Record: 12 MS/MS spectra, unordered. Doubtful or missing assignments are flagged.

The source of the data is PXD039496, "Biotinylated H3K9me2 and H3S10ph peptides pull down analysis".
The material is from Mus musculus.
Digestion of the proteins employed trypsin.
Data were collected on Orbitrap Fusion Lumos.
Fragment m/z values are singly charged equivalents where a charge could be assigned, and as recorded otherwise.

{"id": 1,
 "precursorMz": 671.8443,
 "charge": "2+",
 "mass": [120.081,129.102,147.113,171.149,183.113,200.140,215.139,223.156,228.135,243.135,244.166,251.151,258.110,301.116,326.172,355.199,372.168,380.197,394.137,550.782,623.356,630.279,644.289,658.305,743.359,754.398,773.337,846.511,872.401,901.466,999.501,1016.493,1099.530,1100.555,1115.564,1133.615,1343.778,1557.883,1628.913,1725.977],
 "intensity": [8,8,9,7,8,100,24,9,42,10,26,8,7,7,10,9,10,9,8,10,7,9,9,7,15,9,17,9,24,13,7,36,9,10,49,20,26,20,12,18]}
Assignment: (cam)-GLVDFMHLEPK
How sure: possible, 45%
What each peak is:
imm. F 120.081
y1-H2O 129.102
y1 147.113
a2 200.140
int LE-CO 215.139
int HL-CO 223.156
b2 228.135
int LE 243.135
y2 244.166
int HL 251.151
y3-H2O 355.199
int HLE 380.197
y5 623.356
y6 754.398
y7 901.466
y8 1016.493
b9 1099.530
y9 1115.564

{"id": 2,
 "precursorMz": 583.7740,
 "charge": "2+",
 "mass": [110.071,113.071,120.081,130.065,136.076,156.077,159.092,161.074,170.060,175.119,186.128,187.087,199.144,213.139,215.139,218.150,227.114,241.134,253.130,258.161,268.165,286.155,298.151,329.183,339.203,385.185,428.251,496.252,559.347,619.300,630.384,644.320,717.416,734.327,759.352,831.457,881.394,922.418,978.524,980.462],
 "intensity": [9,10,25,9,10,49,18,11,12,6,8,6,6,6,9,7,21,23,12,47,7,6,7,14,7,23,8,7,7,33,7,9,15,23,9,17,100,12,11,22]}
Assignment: WVFDC(cam)VNAR
How sure: confident, 99%
Chemical formula: C52H75N15O14S
Intensity explained: 43%
Order taken from the database: C5-A8
What each peak is:
imm. F 120.081
imm. W 159.092
y1 175.119
a2 258.161
b2 286.155
y5 619.300
y6 734.327
y7 881.394
y8 980.462

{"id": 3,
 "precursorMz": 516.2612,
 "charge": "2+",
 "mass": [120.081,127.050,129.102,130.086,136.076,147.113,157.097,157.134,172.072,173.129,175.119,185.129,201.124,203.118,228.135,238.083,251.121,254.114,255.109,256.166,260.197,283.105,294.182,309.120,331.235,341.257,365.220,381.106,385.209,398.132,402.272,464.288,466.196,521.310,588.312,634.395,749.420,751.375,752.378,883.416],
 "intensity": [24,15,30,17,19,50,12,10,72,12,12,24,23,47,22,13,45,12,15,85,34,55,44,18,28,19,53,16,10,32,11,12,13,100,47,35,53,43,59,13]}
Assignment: NGQ(-nh3)DLGVAFK
How sure: probable, 85%
Chemical formula: C46H70N12O15
Intensity explained: 52%
Order taken from the database: N1-G2
What each peak is:
imm. F 120.081
y1-H2O 129.102
y1-NH3 130.086
y1 147.113
int GV 157.097
b2 172.072
int GVA 228.135
a3 255.109
b3 283.105
y2 294.182
y3 365.220
b4-NH3 381.106
int DLGV 385.209
b4 398.132
y4 464.288
y5 521.310
y6 634.395
y7 749.420

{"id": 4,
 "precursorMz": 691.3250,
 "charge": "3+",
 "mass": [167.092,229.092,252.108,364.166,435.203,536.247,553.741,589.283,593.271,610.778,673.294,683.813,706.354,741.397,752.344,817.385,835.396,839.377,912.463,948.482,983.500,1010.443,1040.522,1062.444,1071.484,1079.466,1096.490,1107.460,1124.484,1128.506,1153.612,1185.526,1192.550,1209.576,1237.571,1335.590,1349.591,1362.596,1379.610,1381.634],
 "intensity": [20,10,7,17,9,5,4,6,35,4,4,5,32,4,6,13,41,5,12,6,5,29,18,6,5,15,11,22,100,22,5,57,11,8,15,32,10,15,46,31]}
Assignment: (cam)-TGVHHYSGNNIELGTAC(cam)GK
How sure: possible, 45%
Lower-ranked matches: TGVH(cam)HYSGNNIELGTAC(cam)GK - unlikely, 15%; TGVHH(cam)YSGNNIELGTAC(cam)GK - unlikely, 15%
Localization is not certain.
What each peak is, assuming the first:
int NN 229.092
y3 364.166
y4 435.203
y5 536.247
b10-H2O(2+) 553.741
b5 589.283
y6 593.271
b11-NH3(2+) 610.778
b12(2+) 683.813
y7 706.354
b6 752.344
y8-H2O 817.385
y8 835.396
b7 839.377
y9 948.482
b9 1010.443
a10 1096.490
b10-NH3 1107.460
b10 1124.484
a11 1209.576
b11 1237.571
b12-NH3 1349.591

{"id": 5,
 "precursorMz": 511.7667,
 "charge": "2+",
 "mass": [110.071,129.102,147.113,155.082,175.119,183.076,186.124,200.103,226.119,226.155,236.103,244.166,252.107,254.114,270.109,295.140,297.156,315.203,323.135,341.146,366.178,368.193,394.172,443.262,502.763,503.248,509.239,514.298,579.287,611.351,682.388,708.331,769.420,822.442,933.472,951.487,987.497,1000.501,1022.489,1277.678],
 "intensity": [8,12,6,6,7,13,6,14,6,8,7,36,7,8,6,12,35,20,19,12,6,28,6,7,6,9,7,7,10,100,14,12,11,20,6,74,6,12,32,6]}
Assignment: AQ(-nh3)ASAPAQAPK
How sure: likely, 65%
What each peak is:
y1-H2O 129.102
y1 147.113
a2 155.082
b2 183.076
int AQ 200.103
a3 226.119
y2-H2O 226.155
b3-H2O 236.103
y2 244.166
b3 254.114
int Q(-nh3)AS 270.109
int PAQ 297.156
y3 315.203
b4-H2O 323.135
b4 341.146
int APAQ 368.193
b5-H2O 394.172
y4 443.262
p-H2O(2+) 502.763
b6 509.239
y5 514.298
y6 611.351
y7 682.388
b8 708.331
y8 769.420
y9-H2O 822.442
y10-H2O 933.472
y10 951.487

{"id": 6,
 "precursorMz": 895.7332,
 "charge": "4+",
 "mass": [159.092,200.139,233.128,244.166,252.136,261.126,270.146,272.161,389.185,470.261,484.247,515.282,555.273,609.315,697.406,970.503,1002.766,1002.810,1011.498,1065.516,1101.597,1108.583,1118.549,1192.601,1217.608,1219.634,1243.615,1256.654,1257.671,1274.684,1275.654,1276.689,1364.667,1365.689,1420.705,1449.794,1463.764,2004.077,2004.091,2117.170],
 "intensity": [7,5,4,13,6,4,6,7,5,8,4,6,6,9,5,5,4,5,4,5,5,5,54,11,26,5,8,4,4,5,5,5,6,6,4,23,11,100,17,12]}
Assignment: no peptide assigned

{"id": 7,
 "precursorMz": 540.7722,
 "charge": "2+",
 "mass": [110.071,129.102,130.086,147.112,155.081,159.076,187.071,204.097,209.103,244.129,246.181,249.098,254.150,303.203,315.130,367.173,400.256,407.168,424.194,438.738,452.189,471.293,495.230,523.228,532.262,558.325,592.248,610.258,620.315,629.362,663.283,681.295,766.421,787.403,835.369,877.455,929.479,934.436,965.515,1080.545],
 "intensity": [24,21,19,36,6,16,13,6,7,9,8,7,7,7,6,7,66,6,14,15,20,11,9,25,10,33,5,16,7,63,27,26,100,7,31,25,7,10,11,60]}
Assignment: DAQHASAPGVK
How sure: probable, 90%
Chemical formula: C45H73N15O16
Intensity explained: 94%
Order taken from the database: none
What each peak is:
imm. H 110.071
y1-H2O 129.102
y1-NH3 130.086
y1 147.112
int PG 155.081
a2 159.076
b2 187.071
int HA 209.103
y2 246.181
int PGV 254.150
y3 303.203
b3 315.130
int HASA 367.173
y4 400.256
a4 424.194
y9-H2O(2+) 438.738
b4 452.189
y5 471.293
a5 495.230
b5 523.228
p-NH3(2+) 532.262
y6 558.325
b6-H2O 592.248
b6 610.258
y7 629.362
b7-H2O 663.283
b7 681.295
y8 766.421
b9 835.369
y9-NH3 877.455
b10 934.436
y10 965.515
p 1080.545

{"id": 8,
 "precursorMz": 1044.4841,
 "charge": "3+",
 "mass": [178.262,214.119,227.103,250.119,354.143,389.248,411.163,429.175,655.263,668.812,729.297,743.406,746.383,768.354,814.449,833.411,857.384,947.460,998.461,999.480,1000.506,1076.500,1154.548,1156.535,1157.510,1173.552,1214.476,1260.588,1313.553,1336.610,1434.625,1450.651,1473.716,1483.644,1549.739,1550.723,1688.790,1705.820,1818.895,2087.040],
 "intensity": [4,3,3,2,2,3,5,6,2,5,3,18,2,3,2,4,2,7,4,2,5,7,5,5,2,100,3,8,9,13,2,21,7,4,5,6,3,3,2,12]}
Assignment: GGEGGAPEINC(cam)N(deam)GVIGVVNYPENSNNETLR
How sure: likely, 80%
Lower-ranked matches: GGEGGAPEIN(deam)C(cam)NGVIGVVNYPENSNNETLR - unlikely, 15%
Localization is not certain.
What each peak is, assuming the first:
int VN 214.119
int PE 227.103
y3 389.248
b6-H2O 411.163
b6 429.175
b8 655.263
y11(2+) 668.812
y6 746.383
b9 768.354
y7 833.411
y8 947.460
y9 1076.500
y10-NH3 1156.535
y10 1173.552
b13 1214.476
b14 1313.553
y11 1336.610
y12 1450.651
b16 1483.644
y13 1549.739
y15-NH3 1688.790
y15 1705.820
y16 1818.895

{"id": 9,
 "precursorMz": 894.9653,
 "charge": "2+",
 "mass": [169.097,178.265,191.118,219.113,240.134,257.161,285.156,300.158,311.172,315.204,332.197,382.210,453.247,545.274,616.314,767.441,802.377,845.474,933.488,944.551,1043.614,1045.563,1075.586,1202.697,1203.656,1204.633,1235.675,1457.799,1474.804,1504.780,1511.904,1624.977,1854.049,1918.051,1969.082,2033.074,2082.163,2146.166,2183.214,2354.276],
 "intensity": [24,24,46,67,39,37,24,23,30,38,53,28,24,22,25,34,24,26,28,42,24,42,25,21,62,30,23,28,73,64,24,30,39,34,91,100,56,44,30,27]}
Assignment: (cam)-NIDSVC(cam)VASVIGITGAR
How sure: unlikely, 30%
What each peak is:
a2 257.161
b2 285.156
y10 944.551
y11 1043.614
y12 1203.656
y15 1504.780

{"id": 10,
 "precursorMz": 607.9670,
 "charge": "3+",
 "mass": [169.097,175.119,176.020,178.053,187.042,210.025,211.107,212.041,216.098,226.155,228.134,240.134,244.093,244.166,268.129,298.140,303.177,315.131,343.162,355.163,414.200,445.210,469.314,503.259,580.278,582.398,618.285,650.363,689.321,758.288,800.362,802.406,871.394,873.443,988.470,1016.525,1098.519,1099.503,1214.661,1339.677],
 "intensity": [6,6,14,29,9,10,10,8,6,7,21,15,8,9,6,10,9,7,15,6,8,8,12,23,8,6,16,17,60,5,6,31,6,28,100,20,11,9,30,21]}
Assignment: N(-nh3)GLSQPSEEEADIPKPK
How sure: unlikely, 35%
What each peak is:
y2-H2O 226.155
a3 240.134
y2 244.166
b3 268.129
b4 355.163
y4 469.314
b6 580.278
y5 582.398
y12 1339.677

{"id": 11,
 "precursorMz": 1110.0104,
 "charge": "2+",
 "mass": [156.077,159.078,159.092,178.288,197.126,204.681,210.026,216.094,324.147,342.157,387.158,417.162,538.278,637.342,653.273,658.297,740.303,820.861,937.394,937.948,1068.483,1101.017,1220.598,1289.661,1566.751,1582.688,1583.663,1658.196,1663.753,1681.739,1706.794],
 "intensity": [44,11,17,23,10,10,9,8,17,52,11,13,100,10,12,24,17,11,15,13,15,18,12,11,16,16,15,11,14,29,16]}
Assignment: EWAEHSSQLEEQQVPVWH
How sure: probable, 90%
Chemical formula: C99H139N27O32
Intensity explained: 65%
Order taken from the database: E1-H5, S7-L9, E10-Q13, P15-V16
What each peak is:
y1 156.077
imm. W 159.092
y2-H2O 324.147
y2 342.157
y4 538.278
y5 637.342
b5 653.273
b6 740.303
b8-H2O 937.394
b9 1068.483
p-H2O(2+) 1101.017
y13 1566.751
b13 1582.688
b14-H2O 1663.753
b14 1681.739

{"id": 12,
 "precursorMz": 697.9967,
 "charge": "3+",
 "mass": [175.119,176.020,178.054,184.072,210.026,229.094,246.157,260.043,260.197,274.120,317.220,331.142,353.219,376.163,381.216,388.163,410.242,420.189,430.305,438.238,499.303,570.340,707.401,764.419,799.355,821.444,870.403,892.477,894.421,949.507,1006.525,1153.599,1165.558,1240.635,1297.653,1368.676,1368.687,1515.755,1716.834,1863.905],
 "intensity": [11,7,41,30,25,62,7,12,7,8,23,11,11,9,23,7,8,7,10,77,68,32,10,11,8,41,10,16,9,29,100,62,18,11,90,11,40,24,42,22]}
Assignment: no peptide assigned